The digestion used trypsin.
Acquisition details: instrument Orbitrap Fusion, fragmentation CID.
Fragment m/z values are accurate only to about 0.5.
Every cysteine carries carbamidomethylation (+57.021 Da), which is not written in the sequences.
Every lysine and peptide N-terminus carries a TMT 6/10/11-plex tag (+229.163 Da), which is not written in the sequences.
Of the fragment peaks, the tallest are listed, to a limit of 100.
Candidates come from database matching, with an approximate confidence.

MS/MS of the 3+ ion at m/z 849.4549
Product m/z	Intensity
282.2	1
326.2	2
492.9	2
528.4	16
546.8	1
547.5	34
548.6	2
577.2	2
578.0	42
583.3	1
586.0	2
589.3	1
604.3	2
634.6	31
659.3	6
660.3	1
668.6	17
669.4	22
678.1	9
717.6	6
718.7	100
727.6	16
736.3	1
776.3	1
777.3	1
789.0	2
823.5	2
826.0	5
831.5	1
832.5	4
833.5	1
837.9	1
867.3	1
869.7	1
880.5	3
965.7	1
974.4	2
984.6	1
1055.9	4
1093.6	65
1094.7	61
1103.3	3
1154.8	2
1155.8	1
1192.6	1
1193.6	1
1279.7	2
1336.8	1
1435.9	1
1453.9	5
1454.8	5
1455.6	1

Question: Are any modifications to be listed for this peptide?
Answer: Nope.

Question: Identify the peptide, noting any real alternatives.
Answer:
1. DVSQPLDAVISVPPYFTNAQR (prob. 99%)

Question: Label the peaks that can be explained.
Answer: [(528.4, "b8^2+"), (547.5, "y9^2+"), (578.0, "b9^2+"), (634.6, "b10^2+"), (659.3, "b4"), (660.3, "b4 M+1"), (669.4, "b11-18^2+ or b11-17^2+"), (678.1, "b11^2+"), (718.7, "b12-18^2+"), (727.6, "b12^2+"), (1093.6, "y9"), (1192.6, "y10"), (1279.7, "y11"), (1453.9, "b12"), (1454.8, "b12 M+1")]

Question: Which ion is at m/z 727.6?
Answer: The peak at m/z 727.6 is the ion b12^2+, which here means the first 12 residues (DVSQPLDAVISV), charge 2+.

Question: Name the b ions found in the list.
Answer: b4, b8, b9, b10, b11 and b12.